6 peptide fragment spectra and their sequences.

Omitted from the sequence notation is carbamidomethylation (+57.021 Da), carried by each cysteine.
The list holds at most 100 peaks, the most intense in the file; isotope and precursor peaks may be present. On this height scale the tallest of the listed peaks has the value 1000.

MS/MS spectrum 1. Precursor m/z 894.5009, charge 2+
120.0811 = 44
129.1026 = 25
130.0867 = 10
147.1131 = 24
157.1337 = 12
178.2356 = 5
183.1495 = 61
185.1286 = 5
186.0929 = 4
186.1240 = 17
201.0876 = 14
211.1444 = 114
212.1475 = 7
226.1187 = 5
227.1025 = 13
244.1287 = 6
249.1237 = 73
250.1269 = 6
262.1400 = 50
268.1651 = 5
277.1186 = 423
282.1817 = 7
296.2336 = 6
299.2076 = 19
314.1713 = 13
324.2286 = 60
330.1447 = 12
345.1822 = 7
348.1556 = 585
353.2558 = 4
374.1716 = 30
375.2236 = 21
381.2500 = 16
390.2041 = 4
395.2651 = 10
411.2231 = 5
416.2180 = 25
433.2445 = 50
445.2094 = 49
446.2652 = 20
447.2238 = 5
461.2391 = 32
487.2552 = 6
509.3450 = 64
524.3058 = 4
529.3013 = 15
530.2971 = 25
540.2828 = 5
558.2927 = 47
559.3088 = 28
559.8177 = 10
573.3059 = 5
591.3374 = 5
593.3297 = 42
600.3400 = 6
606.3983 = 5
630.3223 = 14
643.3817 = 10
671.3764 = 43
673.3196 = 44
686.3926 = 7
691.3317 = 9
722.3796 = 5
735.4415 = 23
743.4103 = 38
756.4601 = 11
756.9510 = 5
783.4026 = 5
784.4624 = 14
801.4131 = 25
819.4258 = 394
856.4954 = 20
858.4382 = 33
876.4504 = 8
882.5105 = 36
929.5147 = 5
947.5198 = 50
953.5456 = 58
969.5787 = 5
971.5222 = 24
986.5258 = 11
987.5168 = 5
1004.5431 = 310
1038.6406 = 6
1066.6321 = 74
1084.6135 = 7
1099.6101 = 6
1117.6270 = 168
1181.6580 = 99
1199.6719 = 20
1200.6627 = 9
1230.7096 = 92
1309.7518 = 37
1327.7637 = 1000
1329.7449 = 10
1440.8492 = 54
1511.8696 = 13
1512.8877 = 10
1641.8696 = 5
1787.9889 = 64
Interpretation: FEALPLIGKPEFALDK
Certainty: near certain
Modifications: none
Calculated mass: 1786.9869 Da
Explained intensity: 88%
Protein match: Pyrimidodiazepine synthase-like (LOC113501099, A0A7E5WB72)
Stretches of unproven order: F1-E2
Fragment annotation: 120.0811 [immonium F], 129.1026 [y1-H2O], 130.0867 [y1-NH3], 147.1131 [y1], 157.1337 [internal-AL-CO], 183.1495 [internal-LP-CO], 185.1286 [internal-AL], 186.1240 [internal-GK], 201.0876 [internal-EA], 211.1444 [internal-LP], 212.1475 [internal-LP isotope], 227.1025 [internal-PE], 244.1287 [y2-H2O], 249.1237 [a2], 250.1269 [a2 isotope], 262.1400 [y2], 277.1186 [b2], 282.1817 [internal-ALP], 299.2076 [internal-IGK], 314.1713 [internal-EAL], 324.2286 [internal-LPL], 330.1447 [b3-H2O], 348.1556 [b3], 374.1716 [internal-PEF], 375.2236 [y3], 381.2500 [internal-PLIG], 395.2651 [internal-ALPL], 411.2231 [internal-EALP], 433.2445 [a4], 445.2094 [internal-PEFA], 446.2652 [y4], 447.2238 [internal-FALD], 461.2391 [b4], 509.3450 [internal-PLIGK], 530.2971 [a5], 540.2828 [b5-H2O], 558.2927 [b5], 593.3297 [y5], 606.3983 [internal-PLIGKP], 643.3817 [a6], 671.3764 [b6], 673.3196 [internal-PEFALD], 722.3796 [y6], 784.4624 [b7], 801.4131 [y7-H2O], 819.4258 [y7], 929.5147 [y8-H2O], 947.5198 [y8], 969.5787 [b9], 986.5258 [y9-H2O], 987.5168 [y9-NH3], 1004.5431 [y9], 1038.6406 [a10], 1066.6321 [b10], 1099.6101 [y10-H2O], 1117.6270 [y10], 1230.7096 [y11], 1309.7518 [y12-H2O], 1327.7637 [y12], 1440.8492 [y13], 1787.9889 [p]

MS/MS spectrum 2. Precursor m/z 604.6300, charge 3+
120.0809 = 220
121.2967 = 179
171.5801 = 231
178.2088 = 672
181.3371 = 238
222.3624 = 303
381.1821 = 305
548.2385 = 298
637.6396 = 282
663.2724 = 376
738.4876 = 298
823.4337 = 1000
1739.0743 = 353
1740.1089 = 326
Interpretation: M(+15.99)TLADDVNLSELIM(+15.99)SK
Certainty: very likely
Modifications: oxidation on M1 and oxidation on M14
Calculated mass: 1810.8693 Da
Explained intensity: 39%
Stretches of unproven order: M1-D5, V7-L9, S10-I13, M14-K16
Fragment annotation: 381.1821 [y3], 548.2385 [b5], 663.2724 [b6], 823.4337 [y7]

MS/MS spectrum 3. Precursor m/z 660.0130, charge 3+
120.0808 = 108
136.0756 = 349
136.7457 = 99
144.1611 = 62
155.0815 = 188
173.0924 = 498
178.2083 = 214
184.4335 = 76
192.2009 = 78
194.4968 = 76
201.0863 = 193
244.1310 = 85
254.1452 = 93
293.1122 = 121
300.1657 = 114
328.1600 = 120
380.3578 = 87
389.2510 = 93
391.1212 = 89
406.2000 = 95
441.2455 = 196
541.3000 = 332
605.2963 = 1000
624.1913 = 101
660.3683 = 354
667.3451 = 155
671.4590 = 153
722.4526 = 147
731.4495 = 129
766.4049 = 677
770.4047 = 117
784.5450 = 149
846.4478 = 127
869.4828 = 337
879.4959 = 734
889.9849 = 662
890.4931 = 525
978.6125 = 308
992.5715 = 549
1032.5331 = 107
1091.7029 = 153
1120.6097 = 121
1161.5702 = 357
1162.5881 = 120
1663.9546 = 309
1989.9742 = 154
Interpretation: LKGDQDIVYELVPDVM(+15.99)K
Certainty: very likely
Modifications: oxidation on M16
Calculated mass: 1977.0129 Da
Explained intensity: 25%
Protein match: Dihydroxyacetone phosphate acyltransferase (LOC113499078, A0A7E5W3X0)
Stretches of unproven order: L1-I7, L11-V12, P13-K17
Fragment annotation: 136.0756 [immonium Y], 406.2000 [internal-YEL], 541.3000 [y5-CH4SO], 605.2963 [y5], 770.4047 [b7], 869.4828 [b8], 1032.5331 [b9], 1161.5702 [b10]

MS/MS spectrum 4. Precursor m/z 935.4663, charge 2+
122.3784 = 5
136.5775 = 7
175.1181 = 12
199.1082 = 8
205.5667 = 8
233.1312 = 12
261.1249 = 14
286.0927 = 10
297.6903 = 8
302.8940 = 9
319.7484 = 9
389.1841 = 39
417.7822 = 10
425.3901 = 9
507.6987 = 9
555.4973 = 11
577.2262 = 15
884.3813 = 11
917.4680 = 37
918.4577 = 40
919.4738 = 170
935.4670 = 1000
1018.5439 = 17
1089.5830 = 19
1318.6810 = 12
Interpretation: M(+15.99)LQYTQAVPSTSTEGIK
Certainty: very likely
Modifications: oxidation on M1
Calculated mass: 1868.9190 Da
Explained intensity: 85%
Protein match: Mucin-5AC-like (LOC113496043, A0A7E5VRJ6)
Stretches of unproven order: M1-L2, T5-Q6, P9-K17
Fragment annotation: 233.1312 [a2], 261.1249 [b2], 389.1841 [b3], 919.4738 [y9], 935.4670 [p 2+], 1018.5439 [y10], 1089.5830 [y11], 1318.6810 [y13]

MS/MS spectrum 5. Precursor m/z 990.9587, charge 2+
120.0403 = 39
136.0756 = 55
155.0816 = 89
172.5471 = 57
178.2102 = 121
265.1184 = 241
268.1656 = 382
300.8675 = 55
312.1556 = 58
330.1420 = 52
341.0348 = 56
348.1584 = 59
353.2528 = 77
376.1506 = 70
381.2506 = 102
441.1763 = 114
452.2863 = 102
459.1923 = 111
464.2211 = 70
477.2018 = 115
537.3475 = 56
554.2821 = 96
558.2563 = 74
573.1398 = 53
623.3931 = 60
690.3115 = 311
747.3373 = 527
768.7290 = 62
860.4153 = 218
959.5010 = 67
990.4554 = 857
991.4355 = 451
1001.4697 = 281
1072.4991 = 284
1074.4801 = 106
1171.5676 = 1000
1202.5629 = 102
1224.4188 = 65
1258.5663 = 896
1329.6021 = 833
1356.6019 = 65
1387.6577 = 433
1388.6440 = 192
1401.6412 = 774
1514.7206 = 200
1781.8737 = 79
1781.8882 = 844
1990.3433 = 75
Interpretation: EYTTVSEPDVLGPEGMEK
Certainty: very likely
Modifications: none
Calculated mass: 1979.9034 Da
Explained intensity: 34%
Protein match: Defective in cullin neddylation protein (LOC113505934, A0A7E5WWS6)
Stretches of unproven order: E1-V5, S6-E7, P8-D9, G15-K18
Fragment annotation: 136.0756 [immonium Y], 265.1184 [a2], 268.1656 [internal-LGP], 312.1556 [internal-PDV], 376.1506 [b3-H2O], 464.2211 [y4], 477.2018 [b4-H2O], 690.3115 [y6], 747.3373 [y7], 860.4153 [y8], 959.5010 [y9], 1171.5676 [y11], 1387.6577 [y13], 1388.6440 [b13]

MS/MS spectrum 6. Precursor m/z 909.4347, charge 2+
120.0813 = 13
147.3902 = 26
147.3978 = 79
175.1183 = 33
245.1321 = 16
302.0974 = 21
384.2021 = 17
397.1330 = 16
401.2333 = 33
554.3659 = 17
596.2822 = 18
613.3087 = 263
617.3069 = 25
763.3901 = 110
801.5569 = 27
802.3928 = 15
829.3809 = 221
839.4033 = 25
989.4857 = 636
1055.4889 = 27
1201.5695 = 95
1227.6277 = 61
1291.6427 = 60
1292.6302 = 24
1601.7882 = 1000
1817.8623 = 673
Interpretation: TDPFRPDPEPWSAFR
Certainty: very likely
Modifications: none
Calculated mass: 1816.8533 Da
Explained intensity: 88%
Protein match: Purple acid phosphatase (LOC113495569, A0A7E5VPB6)
Stretches of unproven order: T1-D2, P3-R5, P6-D7, P8-E9, P10-F14
Fragment annotation: 120.0813 [immonium F], 175.1183 [y1], 401.2333 [internal-PFR], 613.3087 [internal-PFRPD], 617.3069 [b5], 763.3901 [y6], 829.3809 [b7], 989.4857 [y8], 1055.4889 [b9], 1201.5695 [y10], 1601.7882 [y13], 1817.8623 [p]

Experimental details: Organisms in this study: Spodoptera frugiperda and Trichoplusia ni. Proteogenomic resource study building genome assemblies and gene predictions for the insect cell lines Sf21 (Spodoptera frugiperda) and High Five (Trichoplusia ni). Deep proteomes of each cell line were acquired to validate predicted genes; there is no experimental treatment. The enzyme used for digestion was trypsin. Fragments with a clear isotope pattern were recalculated as singly charged ions.